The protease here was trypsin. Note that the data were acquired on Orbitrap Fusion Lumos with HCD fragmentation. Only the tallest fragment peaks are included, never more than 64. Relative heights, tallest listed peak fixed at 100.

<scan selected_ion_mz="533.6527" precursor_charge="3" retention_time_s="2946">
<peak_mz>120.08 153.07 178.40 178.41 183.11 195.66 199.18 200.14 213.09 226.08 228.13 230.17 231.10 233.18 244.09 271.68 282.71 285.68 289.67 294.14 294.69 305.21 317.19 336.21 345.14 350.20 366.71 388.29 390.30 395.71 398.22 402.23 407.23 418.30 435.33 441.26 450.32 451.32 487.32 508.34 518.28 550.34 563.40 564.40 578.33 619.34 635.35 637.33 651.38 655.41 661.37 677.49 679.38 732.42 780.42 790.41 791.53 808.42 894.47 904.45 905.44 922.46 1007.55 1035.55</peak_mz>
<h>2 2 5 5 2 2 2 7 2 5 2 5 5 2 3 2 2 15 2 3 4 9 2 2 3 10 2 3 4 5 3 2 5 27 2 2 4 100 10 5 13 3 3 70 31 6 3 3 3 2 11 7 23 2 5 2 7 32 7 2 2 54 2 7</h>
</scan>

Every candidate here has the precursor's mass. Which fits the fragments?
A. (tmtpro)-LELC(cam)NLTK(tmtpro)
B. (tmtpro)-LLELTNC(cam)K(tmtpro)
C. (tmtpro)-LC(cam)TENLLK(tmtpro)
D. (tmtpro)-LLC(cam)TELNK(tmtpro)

C

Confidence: 99%
Peaks accounted for: 451.32 (y(1)), 564.40 (y(2)), 282.71 (y(2)^2), 677.49 (y(3)), 791.53 (y(4)), 418.30 (b(1)), 578.33 (b(2)), 679.38 (b(3)), 808.42 (b(4)), 922.46 (b(5)), 1035.55 (b(6)), 661.37 (b(3)-H2O), 790.41 (b(4)-H2O), 904.45 (b(5)-H2O), 905.44 (b(5)-NH3), 390.30 (a(1)), 550.34 (a(2)), 651.38 (a(3)), 780.42 (a(4)), 894.47 (a(5)), 1007.55 (a(6)), 200.14 (internal-NL-CO), 213.09 (internal-TE-H2O), 226.08 (internal-EN-H2O), 228.13 (internal-NL), 231.10 (internal-TE), 244.09 (internal-EN), 345.14 (internal-TEN), 305.21 (cleaved tag)